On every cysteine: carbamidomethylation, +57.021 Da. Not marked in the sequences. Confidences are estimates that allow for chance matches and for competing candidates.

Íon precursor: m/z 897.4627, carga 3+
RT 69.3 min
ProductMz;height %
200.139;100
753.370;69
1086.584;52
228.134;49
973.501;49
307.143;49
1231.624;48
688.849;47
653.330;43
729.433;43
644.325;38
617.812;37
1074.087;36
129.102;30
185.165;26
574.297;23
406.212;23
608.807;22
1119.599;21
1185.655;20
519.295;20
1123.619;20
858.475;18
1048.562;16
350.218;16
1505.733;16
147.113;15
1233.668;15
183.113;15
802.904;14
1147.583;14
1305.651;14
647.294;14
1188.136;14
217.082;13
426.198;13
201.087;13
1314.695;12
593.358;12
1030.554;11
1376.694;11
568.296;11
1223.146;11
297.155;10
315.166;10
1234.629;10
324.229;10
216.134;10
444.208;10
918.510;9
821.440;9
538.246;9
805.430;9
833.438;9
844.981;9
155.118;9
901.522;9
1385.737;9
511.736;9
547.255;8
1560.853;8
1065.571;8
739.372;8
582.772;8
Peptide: VIHSRPDINDSAAEVLDEPILVCK
Confidence in the match: very high
PTMs: only the fixed ones
Monoisotopic mass: 2689.3745 Da
Error: -3.1 ppm
Matched intensity: 69%
Protein match: Acyl-CoA hydrolase (Ferpe_0538, H9UAY3)
Protein's organism: Fervidobacterium pennivorans
Precursor neutral mass: 2689.366 Da
Order not shown by the fragments: V1-H3, S4-D7, N9-D10, P19-I20
What each peak is:
- 129.102: y1-H2O+
- 147.113: y1+
- 185.165: a2+
- 200.139: int(IN-CO)
- 201.087: int(AE)
- 228.134: int(IN)
- 307.143: y2+
- 324.229: int(PIL)
- 350.218: b3+
- 406.212: y3+
- 519.295: y4+
- 574.297: b10++
- 608.807: b11-H2O++
- 617.812: b11++
- 644.325: b12-H2O++
- 653.330: b12++
- 688.849: b13++
- 729.433: y6+
- 753.370: b14++
- 802.904: b15++
- 805.430: b7+
- 858.475: y7+
- 918.510: b8+
- 973.501: y8+
- 1086.584: y9+
- 1147.583: b10+
- 1185.655: y10+
- 1305.651: b12+
- 1314.695: y11+
- 1376.694: b13+
- 1385.737: y12+
- 1505.733: b14+

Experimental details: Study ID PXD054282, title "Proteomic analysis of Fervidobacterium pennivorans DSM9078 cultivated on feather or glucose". Sample species: Fervidobacterium pennivorans DSM 9078. Experimental condition: strain: DSM 9078; genome: CP003260. Enzyme: trypsin. Measured on Orbitrap Exploris 480.